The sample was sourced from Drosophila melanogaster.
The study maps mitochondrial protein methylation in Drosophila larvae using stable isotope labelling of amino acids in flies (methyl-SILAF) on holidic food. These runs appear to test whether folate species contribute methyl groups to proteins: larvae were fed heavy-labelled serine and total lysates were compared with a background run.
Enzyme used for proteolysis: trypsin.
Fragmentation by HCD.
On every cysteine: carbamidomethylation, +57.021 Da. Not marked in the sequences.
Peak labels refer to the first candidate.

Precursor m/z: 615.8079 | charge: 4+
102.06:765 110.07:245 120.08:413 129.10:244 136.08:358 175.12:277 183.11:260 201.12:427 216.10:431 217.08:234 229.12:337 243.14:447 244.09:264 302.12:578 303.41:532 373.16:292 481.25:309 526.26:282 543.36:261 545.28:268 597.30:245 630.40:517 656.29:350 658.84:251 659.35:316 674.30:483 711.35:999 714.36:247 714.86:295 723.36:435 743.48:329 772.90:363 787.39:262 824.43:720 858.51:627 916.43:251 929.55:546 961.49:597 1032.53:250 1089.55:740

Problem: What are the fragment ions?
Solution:
  102.06 imm(E)
  110.07 imm(H)
  136.08 imm(Y)
  175.12 y1+
  201.12 int. DL-CO
  216.10 b2+
  217.08 int. TD
  229.12 int. DL
  243.14 int. LE
  244.09 int. EN
  481.25 y8++
  526.26 y4+
  545.28 y10++
  597.30 y5+
  656.29 b6-H2O+
  658.84 y12++
  659.35 y12++ 13C
  674.30 b6+
  711.35 y6+
  714.36 y13-H2O++
  714.86 y13-H2O++ 13C
  723.36 y13++
  772.90 y14++
  787.39 b7+
  824.43 y7+
  916.43 b8+
  961.49 y8+
  1032.53 y9+
  1089.55 y10+

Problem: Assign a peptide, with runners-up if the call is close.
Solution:
1. SQTDLELEVENLGAHLNAYTSR	very high, 99%

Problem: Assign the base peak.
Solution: Identity of m/z 711.35: y6+ - the last 6 residues (NAYTSR), charge 1+.

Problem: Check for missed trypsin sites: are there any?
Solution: None were missed.

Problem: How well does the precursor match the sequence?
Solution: A theoretical m/z of 615.8055 puts the error at +3.9 ppm.